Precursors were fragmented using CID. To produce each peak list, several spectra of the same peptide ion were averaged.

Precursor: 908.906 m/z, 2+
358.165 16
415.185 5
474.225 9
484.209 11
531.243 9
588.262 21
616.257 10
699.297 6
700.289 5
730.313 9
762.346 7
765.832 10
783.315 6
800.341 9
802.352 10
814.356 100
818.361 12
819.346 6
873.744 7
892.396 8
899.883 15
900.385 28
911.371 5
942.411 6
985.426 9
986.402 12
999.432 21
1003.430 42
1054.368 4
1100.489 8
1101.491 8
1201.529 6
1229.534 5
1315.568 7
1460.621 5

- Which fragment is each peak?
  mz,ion
474.225,y4
531.243,y5 +G
588.262,y6 +G
814.356,y8 +PE
942.411,y9 +Q
999.432,y10 +G
1201.529,y12 +TT
1315.568,y13 +N
730.313,y15++ +GS
765.832,y16++ +A
358.165,b5
415.185,b6 +G
616.257,b8 +SN
818.361,b10 +TT
1003.430,b12 +GQ
1100.489,b13 +P
1229.534,b14 +E
484.209,b7-H2O
699.297,b9-H2O
700.289,b9-NH3
800.341,b10-H2O
985.426,b12-H2O
986.402,b12-NH3
899.883,p-H2O++
900.385,p-NH3++
1101.491,b13 isotope

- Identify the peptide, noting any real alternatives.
  ASGAAGSNTTGQPEGGPDSR
Match probability: 99%

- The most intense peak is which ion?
  The ion at m/z 814.356 is y8, corresponding to the last 8 residues (PEGGPDSR), charge 1+.

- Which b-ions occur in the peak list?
  b5, b6, b8, b10, b12, b13 and b14.

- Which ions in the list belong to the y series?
  y4, y5, y6, y8, y9, y10, y12, y13, y15 and y16.